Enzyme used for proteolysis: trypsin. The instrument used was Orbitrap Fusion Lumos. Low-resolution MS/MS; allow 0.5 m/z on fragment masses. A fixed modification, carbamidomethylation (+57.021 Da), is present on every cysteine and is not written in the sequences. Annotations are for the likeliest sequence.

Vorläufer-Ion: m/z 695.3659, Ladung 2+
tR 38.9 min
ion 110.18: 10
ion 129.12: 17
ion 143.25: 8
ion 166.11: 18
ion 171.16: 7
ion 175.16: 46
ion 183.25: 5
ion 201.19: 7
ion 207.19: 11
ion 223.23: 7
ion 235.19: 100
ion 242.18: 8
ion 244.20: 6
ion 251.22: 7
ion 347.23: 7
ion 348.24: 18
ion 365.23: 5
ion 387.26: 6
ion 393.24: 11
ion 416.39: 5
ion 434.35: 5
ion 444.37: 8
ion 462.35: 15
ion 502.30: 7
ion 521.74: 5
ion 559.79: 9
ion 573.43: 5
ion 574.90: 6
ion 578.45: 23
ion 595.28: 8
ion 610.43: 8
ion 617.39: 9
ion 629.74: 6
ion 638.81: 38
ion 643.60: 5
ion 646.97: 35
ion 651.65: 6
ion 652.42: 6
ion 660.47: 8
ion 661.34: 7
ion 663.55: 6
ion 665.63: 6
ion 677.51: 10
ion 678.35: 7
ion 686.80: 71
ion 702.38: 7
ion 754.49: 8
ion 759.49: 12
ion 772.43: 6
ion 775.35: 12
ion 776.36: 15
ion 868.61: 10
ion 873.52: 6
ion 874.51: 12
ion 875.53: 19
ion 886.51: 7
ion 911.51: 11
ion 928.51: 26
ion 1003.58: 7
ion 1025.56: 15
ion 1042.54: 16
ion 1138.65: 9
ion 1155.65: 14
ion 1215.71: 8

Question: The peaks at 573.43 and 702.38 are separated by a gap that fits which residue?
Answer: Observed 128.95, residue mass 129.04, matched to glutamate (E).

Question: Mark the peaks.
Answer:
175.16: y1
573.43: y4
702.38: y5
416.39: y6²⁺
928.51: y7
1042.54: y8
1155.65: y9
578.45: y9²⁺
646.97: y10²⁺
235.19: b2
348.24: b3
462.35: b4
1215.71: b10
911.51: y7-NH3
1025.56: y8-NH3
1138.65: y9-NH3
207.19: a2
434.35: a4
686.80: parent-H2O²⁺
110.18: imm. H

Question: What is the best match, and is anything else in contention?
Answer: {"PHINPEEEIRR": "high, 99%"}

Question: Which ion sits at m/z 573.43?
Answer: That peak, m/z 573.43, is y4: the last 4 residues (EIRR), charge 1+.

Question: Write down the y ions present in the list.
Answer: y1, y4, y5, y6, y7, y8, y9 and y10.

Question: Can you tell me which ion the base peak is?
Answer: The peak at m/z 235.19 is the ion b2, which here means the first 2 residues (PH), charge 1+.